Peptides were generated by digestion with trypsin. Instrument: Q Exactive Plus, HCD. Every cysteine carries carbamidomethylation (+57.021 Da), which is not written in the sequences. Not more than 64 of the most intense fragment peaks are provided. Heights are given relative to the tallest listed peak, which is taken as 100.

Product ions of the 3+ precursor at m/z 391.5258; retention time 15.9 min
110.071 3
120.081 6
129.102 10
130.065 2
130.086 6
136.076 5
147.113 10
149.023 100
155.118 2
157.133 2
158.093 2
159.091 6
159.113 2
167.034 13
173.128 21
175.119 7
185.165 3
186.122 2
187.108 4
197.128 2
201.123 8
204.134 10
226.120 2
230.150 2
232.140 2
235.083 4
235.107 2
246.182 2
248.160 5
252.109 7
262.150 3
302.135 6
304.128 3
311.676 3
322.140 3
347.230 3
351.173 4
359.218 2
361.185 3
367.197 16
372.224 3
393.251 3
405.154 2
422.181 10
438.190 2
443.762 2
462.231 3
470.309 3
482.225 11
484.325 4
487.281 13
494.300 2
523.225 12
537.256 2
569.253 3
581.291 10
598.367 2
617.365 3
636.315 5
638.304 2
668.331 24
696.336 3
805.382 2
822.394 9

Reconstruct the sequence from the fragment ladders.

The precursor ion at m/z 391.5258 carries charge 3+, so its neutral mass is 1171.556 Da.

Reading from the C-terminal end, the y series starts at water plus a proton (19.018):
y1 175.119: +156.101 = R
y2 262.150: +87.031 = S
y3 422.181: +160.031 = C(+57.02)
y4 523.225: +101.044 = T
y5 636.315: +113.090 = L/I
y6 822.394: +186.079 = W
Step from the last y ion to MH+: 350.17 = a stretch that the mass alone does not identify

With a proton (1.007) as the starting point, the b ladder from the N-terminus reads:
b(n) 351.173: +350.166 = a stretch that the mass alone does not identify
b(n) 537.256: +186.083 = W

Reading, N- to C-terminus: [350.166]WLTCSR (unresolved stretches are given as masses). Each L may be isoleucine.

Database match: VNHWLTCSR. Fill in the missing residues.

Gap 350.166 -> VNH (350.170)
Peptide mass: 1171.556 Da (calculated).

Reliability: 99%
Peak identities:
  175.119 y(1) +R
  262.150 y(2) +S
  422.181 y(3) +C
  523.225 y(4) +T
  636.315 y(5) +L
  822.394 y(6) +W
  351.173 b(3) +VNH
  537.256 b(4) +W
  158.093 y(1)-NH3
  405.154 y(3)-NH3
  367.197 b(6)-H2O(2+)
  186.122 a(2)
  110.071 imm H
  159.091 imm W